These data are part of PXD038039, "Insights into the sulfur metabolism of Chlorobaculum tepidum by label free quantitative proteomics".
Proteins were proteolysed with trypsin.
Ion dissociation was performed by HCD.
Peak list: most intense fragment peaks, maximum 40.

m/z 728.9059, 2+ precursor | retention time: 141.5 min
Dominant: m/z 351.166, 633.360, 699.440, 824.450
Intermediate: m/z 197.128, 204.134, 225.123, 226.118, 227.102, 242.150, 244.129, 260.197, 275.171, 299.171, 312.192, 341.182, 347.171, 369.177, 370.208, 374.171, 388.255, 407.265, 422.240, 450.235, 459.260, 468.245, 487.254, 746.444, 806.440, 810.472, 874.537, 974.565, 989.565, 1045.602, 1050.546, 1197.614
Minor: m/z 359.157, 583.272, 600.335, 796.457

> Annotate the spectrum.
197.128: a2 | 225.123: b2 | 227.102: int. PE | 244.129: int. DK | 260.197: y2 | 341.182: a4 | 351.166: b4-H2O | 359.157: int. GSVD | 369.177: b4 | 374.171: int. PEF | 407.265: y3 | 450.235: b5-H2O | 468.245: b5 | 487.254: int. IPEF | 583.272: b6 | 633.360: y5 | 746.444: y6 | 796.457: a8 | 806.440: b8-H2O | 824.450: b8 | 874.537: y7 | 989.565: y8 | 1050.546: b10 | 1197.614: b11

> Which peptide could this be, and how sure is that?
[-17.0265]-QIGSVDKIPEFIK 0.99

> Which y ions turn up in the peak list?
y2, y3, y5, y6, y7 and y8.